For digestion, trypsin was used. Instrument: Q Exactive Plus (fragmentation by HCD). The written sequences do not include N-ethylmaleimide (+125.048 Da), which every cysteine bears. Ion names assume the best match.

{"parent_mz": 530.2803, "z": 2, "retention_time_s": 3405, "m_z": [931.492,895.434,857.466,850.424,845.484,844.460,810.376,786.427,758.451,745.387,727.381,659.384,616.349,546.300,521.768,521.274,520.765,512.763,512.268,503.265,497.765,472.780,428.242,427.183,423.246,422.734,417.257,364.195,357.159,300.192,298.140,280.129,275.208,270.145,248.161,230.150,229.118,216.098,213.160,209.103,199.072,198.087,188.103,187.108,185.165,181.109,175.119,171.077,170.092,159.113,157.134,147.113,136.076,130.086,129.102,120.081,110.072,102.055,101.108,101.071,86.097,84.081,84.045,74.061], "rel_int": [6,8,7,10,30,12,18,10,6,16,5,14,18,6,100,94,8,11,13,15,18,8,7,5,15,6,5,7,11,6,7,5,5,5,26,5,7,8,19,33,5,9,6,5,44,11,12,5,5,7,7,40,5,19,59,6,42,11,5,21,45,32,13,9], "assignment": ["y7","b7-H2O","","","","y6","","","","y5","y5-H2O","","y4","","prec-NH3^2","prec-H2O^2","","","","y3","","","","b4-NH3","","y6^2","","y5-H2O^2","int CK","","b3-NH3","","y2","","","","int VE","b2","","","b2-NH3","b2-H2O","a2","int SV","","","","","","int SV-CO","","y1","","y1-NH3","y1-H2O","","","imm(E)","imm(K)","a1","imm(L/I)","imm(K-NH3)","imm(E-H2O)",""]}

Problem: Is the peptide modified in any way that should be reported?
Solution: Nope.

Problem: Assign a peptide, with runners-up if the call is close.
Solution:
1) QSVELCKK 0.99